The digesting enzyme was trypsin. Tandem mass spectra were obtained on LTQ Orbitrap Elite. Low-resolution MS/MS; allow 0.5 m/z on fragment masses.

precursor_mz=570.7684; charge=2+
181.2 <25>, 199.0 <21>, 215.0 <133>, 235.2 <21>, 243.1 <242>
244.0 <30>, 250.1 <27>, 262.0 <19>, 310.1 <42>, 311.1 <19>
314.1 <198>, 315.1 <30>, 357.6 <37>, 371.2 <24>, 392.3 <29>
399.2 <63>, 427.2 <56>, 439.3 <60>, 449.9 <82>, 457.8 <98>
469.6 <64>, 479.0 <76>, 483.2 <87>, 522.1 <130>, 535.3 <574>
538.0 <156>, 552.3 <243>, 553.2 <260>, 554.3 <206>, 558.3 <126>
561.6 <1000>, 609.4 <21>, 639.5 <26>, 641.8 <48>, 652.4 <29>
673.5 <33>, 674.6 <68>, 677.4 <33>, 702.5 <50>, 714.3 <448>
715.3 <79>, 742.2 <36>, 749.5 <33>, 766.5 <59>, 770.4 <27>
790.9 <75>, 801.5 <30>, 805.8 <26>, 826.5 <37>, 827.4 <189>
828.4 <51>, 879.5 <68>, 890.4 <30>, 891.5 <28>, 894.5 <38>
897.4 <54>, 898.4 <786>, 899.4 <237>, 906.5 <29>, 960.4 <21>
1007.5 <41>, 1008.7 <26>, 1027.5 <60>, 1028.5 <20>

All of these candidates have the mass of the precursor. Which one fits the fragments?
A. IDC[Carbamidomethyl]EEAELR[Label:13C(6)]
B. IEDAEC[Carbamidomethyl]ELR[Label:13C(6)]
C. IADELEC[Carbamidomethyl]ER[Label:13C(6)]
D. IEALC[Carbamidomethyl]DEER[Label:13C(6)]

Choice D, IEALC[Carbamidomethyl]DEER[Label:13C(6)]. How many b and y ions does each candidate match? 3 for A, 8 for B, 5 for C and 15 for D.

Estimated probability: 99%
Interpreted peaks: y1 181.2, a2 215.0, b2 243.1, y2 310.1, b3 314.1, y5^2 357.6, a4 399.2, y3 439.3, y7^2 449.9, p-H2O^2 561.6, y5 714.3, y5 13C 715.3, y6 827.4, y6 13C 828.4, y7 898.4, y7 13C 899.4, b8 960.4, y8 1027.5, y8 13C 1028.5